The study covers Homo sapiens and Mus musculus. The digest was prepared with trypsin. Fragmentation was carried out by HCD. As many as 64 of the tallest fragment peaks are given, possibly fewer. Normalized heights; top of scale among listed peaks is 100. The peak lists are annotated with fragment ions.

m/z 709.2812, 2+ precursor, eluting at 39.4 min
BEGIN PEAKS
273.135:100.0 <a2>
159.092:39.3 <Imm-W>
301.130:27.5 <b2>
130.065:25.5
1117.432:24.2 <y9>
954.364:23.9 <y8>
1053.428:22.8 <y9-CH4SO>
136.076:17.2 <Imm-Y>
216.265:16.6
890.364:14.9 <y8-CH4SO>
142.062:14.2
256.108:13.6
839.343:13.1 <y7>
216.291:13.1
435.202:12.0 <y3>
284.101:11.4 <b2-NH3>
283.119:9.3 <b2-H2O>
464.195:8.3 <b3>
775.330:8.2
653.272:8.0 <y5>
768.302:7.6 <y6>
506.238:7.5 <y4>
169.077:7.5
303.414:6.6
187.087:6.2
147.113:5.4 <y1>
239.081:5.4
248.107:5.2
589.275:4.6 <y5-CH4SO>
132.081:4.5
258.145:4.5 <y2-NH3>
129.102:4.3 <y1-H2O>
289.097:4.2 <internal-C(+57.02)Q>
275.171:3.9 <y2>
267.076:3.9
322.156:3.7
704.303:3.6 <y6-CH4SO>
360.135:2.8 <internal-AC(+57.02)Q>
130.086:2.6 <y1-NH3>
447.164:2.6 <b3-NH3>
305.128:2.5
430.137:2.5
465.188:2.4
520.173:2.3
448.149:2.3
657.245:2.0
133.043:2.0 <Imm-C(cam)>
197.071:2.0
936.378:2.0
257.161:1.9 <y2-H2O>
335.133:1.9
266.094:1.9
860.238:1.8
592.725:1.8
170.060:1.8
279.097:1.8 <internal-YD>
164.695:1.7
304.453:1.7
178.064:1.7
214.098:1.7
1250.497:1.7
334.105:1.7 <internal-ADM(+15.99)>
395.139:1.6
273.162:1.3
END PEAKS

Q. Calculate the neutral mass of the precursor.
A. 1416.548 Da, the result of (m/z minus 1.00728) times 2.

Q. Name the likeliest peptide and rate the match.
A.
#1 NWYDADM(+15.99)AC(+57.02)QK, probability 98%

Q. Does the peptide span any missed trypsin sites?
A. No, none.

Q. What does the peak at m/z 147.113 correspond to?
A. You are looking at y1 at m/z 147.113, which corresponds to the last residue (K), charge 1+.